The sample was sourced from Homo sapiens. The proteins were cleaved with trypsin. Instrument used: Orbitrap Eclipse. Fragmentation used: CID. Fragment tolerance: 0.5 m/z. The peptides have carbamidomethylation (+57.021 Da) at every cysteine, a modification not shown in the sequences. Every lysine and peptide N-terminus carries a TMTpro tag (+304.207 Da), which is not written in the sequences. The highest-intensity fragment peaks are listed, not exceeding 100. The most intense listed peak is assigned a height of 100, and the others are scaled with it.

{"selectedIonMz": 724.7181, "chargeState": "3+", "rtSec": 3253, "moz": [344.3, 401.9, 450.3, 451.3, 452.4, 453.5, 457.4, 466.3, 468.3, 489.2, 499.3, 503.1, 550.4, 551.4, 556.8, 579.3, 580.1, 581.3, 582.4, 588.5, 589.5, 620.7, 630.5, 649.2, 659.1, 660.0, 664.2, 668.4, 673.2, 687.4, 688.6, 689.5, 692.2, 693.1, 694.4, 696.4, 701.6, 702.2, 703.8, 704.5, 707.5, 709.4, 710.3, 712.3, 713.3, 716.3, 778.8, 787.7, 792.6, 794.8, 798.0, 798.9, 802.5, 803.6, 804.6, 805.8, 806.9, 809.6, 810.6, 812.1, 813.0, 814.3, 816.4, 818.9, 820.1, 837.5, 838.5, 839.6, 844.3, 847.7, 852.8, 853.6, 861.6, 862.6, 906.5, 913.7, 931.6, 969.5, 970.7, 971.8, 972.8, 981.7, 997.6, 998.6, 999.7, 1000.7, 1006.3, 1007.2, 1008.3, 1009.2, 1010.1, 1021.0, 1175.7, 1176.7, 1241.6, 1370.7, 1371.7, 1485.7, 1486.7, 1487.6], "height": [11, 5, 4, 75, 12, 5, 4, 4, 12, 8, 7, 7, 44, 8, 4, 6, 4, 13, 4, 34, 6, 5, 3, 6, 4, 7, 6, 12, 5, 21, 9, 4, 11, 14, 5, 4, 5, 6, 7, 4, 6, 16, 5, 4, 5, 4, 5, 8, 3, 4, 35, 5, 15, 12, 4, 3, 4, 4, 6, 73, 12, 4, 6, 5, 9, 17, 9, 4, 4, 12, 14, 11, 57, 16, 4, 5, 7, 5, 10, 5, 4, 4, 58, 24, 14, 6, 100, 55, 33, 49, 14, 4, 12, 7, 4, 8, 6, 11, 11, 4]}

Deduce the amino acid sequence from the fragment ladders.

Precursor m/z 724.7181, charge 3+, neutral mass 2171.132 Da.

y series (read from the C-terminus; start 19.018, water plus a proton):
y1 451.3: +432.3 = K(+304.21)
y2 550.4: +99.1 = V
y3 687.4: +137.0 = H
y4 802.5: +115.1 = D
y5 931.6: +129.1 = E
y7 1175.7: +244.1 = a gap (could be D + E, or F + P, or L/I + M, or M(+15.99) + P, in either order)
Gap from the last y ion to MH+: 996.4 = a gap that this step does not resolve

b-ion ladder, read starting at the N-terminus, from a single proton (1.007):
b1 468.3: +467.3 = Y with the terminal +304.21
b2 581.3: +113.0 = L/I
b3 709.4: +128.1 = Q
b4 837.5: +128.1 = Q
b5 997.6: +160.1 = C(+57.02)
b7 1241.6: +244.0 = a gap (could be D + E, or F + P, or L/I + M, or M(+15.99) + P, in either order)
b8 1370.7: +129.1 = E
b9 1485.7: +115.0 = D
MH+ less water exceeds the last b ion by 668.4, corresponding to a gap that this step does not resolve

Putting the steps together: YLQQC<gap 244.0>EDHVK. This is not a full sequence. I and L are not distinguished.

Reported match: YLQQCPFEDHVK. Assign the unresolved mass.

Gap 244.0 -> PF (244.121)
Total: 2171.133 Da calculated, 2171.132 Da from the precursor.

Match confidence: very high, 99%
Fragment annotation:
| m/z | ion |
|---|---|
| 451.3 | y1+ |
| 812.1 | b10++ |
| 997.6 | b5+ |
| 861.6 | b11++ |
| 550.4 | y2+ |
| 588.5 | y7++ |
| 998.6 | b5+ isotope |
| 687.4 | y3+ |
| 837.5 | b4+ |
| 709.4 | b3+ |
| 802.5 | y4+ |
| 581.3 | b2+ |
| 668.4 | y8++ |
| 468.3 | b1+ |
| 452.4 | y1+ isotope |
| 1175.7 | y7+ |
| 1486.7 | b9+ isotope |
| 1485.7 | b9+ |
| 344.3 | y3++ |
| 838.5 | b4+ isotope |
| 688.6 | y3+ isotope |
| 1370.7 | b8+ |
| 551.4 | y2+ isotope |
| 931.6 | y5+ |
| 1176.7 | y7+ isotope |
| 1371.7 | b8+ isotope |
| 710.3 | b3+ isotope |
| 1241.6 | b7+ |
| 582.4 | b2+ isotope |
| 466.3 | y5++ |